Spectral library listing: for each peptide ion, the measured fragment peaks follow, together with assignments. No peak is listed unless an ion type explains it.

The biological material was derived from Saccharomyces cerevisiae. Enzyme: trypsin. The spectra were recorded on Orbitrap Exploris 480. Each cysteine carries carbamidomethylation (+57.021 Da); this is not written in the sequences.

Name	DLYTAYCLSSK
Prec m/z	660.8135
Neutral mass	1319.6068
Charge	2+
| m/z | Int. | Annotation |
| ---: | ---: | ---: |
| 136.076 | 999 | Y immonium |
| 129.102 | 887 | y1-H2O |
| 201.123 | 825 | a2 |
| 929.437 | 618 | y8 |
| 828.391 | 473 | y7 |
| 757.352 | 360 | y6 |
| 229.118 | 269 | b2 |
| 1092.500 | 245 | y9 |
| 594.292 | 235 | y5 |
| 147.113 | 174 | y1 |
| 321.177 | 137 | y3 |
| 237.124 | 105 | int YT-CO |
| 434.259 | 85 | y4 |
| 265.118 | 81 | int YT |
| 1074.482 | 73 | y9-H2O |
| 101.108 | 67 | K immonium |
| 130.086 | 65 | y1-NH3 |
| 395.137 | 64 | int AYC |
| 247.107 | 62 | int YT-H2O |
| 234.143 | 57 | y2 |
| 324.100 | 53 | int YC |
| 911.426 | 47 | y8-H2O |
| 361.153 | 41 | int CLS |
| 546.258 | 40 | b5-H2O |
Confidence: 99%

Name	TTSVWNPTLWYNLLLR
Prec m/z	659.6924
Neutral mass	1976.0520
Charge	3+
| m/z | Int. | Annotation |
| ---: | ---: | ---: |
| 977.557 | 999 | y7 |
| 159.092 | 965 | W immonium |
| 791.477 | 941 | y6 |
| 628.413 | 565 | y5 |
| 1090.641 | 478 | y8 |
| 203.102 | 323 | b2 |
| 136.076 | 300 | Y immonium |
| 175.108 | 274 | a2 |
| 1288.742 | 221 | y10 |
| 272.124 | 210 | b3-H2O |
| 514.369 | 184 | y4 |
| 301.130 | 170 | int WN |
| 401.286 | 169 | y3 |
| 181.097 | 167 | int PT-H2O |
| 171.113 | 161 | int PT-CO |
| 371.193 | 145 | b4-H2O |
| 288.203 | 140 | y2 |
| 689.326 | 139 | b6 |
| 175.122 | 112 | y1 |
| 1191.697 | 94 | y9 |
| 671.310 | 92 | b6-H2O |
| 185.091 | 84 | b2-H2O |
| 464.192 | 74 | int WYN |
| 391.198 | 74 | int YNL |
| 1270.736 | 68 | y10-H2O |
| 487.228 | 65 | int SVWN |
| 373.188 | 65 | int SVW |
| 199.107 | 64 | int PT |
| 480.770 | 62 | y7-NH3++ |
| 300.170 | 59 | int LW |
| 389.203 | 58 | b4 |
| 278.115 | 57 | int YN |
| 159.112 | 56 | int SV-CO |
| 869.415 | 52 | b8-H2O |
| 960.533 | 52 | y7-NH3 |
| 611.387 | 50 | y5-NH3 |
| 577.281 | 48 | int LWYN |
| 271.177 | 46 | y2-NH3 |
| 187.108 | 42 | int SV |
| 575.283 | 41 | b5 |
| 1402.783 | 37 | y11 |
| 272.176 | 37 | int LW-CO |
| 212.103 | 36 | int NP |
| 290.136 | 36 | b3 |
Confidence: 99%

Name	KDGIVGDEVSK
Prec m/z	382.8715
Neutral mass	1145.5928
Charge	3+
| m/z | Int. | Annotation |
| ---: | ---: | ---: |
| 129.102 | 999 | y1-H2O |
| 414.235 | 378 | b4 |
| 234.145 | 275 | y2 |
| 147.113 | 213 | y1 |
| 130.087 | 197 | y1-NH3 |
| 244.129 | 152 | b2 |
| 216.134 | 138 | a2 |
| 396.222 | 134 | b4-H2O |
| 333.214 | 127 | y3 |
| 102.054 | 115 | E immonium |
Confidence: 99%

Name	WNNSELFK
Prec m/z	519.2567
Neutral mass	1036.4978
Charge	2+
| m/z | Int. | Annotation |
| ---: | ---: | ---: |
| 159.092 | 999 | W immonium |
| 851.428 | 493 | y7 |
| 294.181 | 286 | y2 |
| 120.081 | 283 | F immonium |
| 147.113 | 259 | y1 |
| 129.102 | 243 | y1-H2O |
| 834.397 | 208 | y7-NH3 |
| 737.385 | 188 | y6 |
| 284.103 | 159 | b2-NH3 |
| 407.266 | 151 | y3 |
| 130.086 | 144 | y1-NH3 |
| 623.341 | 110 | y5 |
| 445.170 | 65 | int NNSE |
| 102.055 | 61 | E immonium |
| 510.743 | 58 | precursor-NH3++ |
| 331.125 | 55 | int NSE |
| 301.130 | 52 | b2 |
| 536.307 | 37 | y4 |
Confidence: 99%

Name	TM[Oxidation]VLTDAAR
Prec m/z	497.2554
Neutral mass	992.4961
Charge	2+
| m/z | Int. | Annotation |
| ---: | ---: | ---: |
| 745.422 | 999 | y7 |
| 646.351 | 719 | y6 |
| 249.091 | 399 | b2 |
| 533.269 | 330 | y5 |
| 317.195 | 233 | y3 |
| 175.120 | 161 | y1 |
| 185.092 | 125 | b2-CH4SO |
| 348.160 | 121 | b3 |
| 432.221 | 69 | y4 |
| 828.464 | 63 | y8-CH4SO |
| 158.095 | 51 | y1-NH3 |
| 231.080 | 44 | b2-H2O |
Confidence: 99%

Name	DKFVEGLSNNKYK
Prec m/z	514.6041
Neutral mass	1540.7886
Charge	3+
| m/z | Int. | Annotation |
| ---: | ---: | ---: |
| 129.102 | 999 | y1-H2O |
| 753.388 | 639 | y6 |
| 219.149 | 406 | int FV-CO |
| 226.119 | 330 | b2-H2O |
| 120.081 | 298 | F immonium |
| 1052.536 | 277 | y9 |
| 923.492 | 269 | y8 |
| 676.329 | 205 | b6 |
| 666.355 | 188 | y5 |
| 649.845 | 186 | y11++ |
| 136.076 | 174 | Y immonium |
| 517.766 | 162 | y9-H2O++ |
| 736.361 | 155 | y6-NH3 |
| 244.129 | 153 | b2 |
| 147.113 | 150 | y1 |
| 247.142 | 149 | int FV |
| 310.178 | 148 | y2 |
| 391.198 | 138 | b3 |
| 490.270 | 134 | b4 |
| 130.086 | 132 | y1-NH3 |
| 576.306 | 128 | y10++ |
| 462.256 | 121 | y8++ |
| 102.055 | 117 | E immonium |
| 552.314 | 107 | y4 |
| 377.197 | 105 | y6++ |
| 526.772 | 102 | y9++ |
| 373.188 | 98 | b3-H2O |
| 227.103 | 98 | b2-NH3 |
| 1035.513 | 86 | y9-NH3 |
| 201.124 | 83 | int LS |
| 202.083 | 80 | int SN |
| 508.928 | 79 | precursor-NH3+++ |
| 438.272 | 78 | y3 |
| 789.411 | 67 | b7 |
| 1034.533 | 66 | y9-H2O |
| 619.311 | 62 | b5 |
| 229.118 | 62 | int VE |
| 658.324 | 59 | b6-H2O |
| 376.186 | 57 | int FVE |
| 433.740 | 57 | y7++ |
| 649.332 | 55 | y5-NH3 |
| 243.146 | 55 | int NK |
| 866.477 | 48 | y7 |
| 1151.610 | 44 | y10 |
| 433.207 | 43 | int FVEG |
| 659.309 | 43 | b6-NH3 |
Confidence: 99%